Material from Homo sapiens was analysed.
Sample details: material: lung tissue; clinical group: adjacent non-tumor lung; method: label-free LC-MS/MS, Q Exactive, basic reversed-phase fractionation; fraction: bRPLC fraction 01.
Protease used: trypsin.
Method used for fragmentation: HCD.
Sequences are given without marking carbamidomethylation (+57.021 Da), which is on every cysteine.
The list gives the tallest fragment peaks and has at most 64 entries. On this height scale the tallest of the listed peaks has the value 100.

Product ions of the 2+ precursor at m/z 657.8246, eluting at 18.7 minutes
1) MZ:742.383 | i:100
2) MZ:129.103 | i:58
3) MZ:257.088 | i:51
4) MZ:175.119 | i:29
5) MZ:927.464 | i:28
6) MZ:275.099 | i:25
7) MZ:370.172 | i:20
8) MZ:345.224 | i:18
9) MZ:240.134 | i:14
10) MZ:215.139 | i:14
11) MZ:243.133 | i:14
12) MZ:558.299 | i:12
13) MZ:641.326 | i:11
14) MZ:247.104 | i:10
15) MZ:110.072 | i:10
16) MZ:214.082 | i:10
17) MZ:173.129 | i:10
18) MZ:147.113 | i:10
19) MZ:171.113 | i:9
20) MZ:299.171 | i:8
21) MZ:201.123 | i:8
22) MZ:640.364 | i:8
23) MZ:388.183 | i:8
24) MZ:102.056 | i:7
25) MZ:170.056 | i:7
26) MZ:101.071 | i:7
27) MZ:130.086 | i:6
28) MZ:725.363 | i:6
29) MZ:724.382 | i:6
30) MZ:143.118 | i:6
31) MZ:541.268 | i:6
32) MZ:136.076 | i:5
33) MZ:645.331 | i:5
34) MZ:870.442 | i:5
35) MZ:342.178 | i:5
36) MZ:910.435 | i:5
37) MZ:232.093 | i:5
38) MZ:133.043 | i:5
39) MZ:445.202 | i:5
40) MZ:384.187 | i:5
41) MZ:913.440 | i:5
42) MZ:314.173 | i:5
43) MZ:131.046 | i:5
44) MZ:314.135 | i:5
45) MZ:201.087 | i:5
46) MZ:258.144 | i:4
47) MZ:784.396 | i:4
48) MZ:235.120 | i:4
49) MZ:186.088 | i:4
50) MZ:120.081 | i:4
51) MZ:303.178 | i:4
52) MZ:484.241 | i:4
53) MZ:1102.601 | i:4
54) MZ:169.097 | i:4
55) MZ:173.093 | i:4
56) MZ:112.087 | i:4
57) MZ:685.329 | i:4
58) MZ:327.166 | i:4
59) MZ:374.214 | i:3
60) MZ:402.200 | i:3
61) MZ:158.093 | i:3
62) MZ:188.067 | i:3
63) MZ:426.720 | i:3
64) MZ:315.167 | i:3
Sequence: (+43.01)-SGSLGQPSPSAQR (0.99)
Precursor mass error: +1.7 ppm | Explained intensity: 63% | Bond coverage: 11 of 12 | From protein: Tensin-1 (TNS1, Q9HBL0) | Observed mass: 1313.635 Da
Assignments: 742.383 (y7) | 257.088 (b3-H2O) | 175.119 (y1) | 927.464 (y9) | 275.099 (b3) | 370.172 (b4-H2O) | 240.134 (internal-GSL-H2O) | 558.299 (y5) | 247.104 (a3) | 173.129 (internal-SL-CO) | 171.113 (internal-LG) | 299.171 (internal-LGQ) | 201.123 (internal-SL) | 388.183 (b4) | 170.056 (b2-H2O) | 101.071 (immonium Q) | 725.363 (y7-NH3) | 143.118 (internal-LG-CO) | 541.268 (y5-NH3) | 645.331 (y6) | 870.442 (y8) | 910.435 (y9-NH3) | 445.202 (b5) | 384.187 (internal-PSAQ) | 131.046 (b1) | 258.144 (internal-GSL) | 186.088 (internal-GQ) | 303.178 (y2) | 112.087 (immonium R-NH3) | 374.214 (y3) | 158.093 (y1-NH3) | 188.067 (b2) | 426.720 (y8-H2O 2+) | 315.167 (internal-GSLG)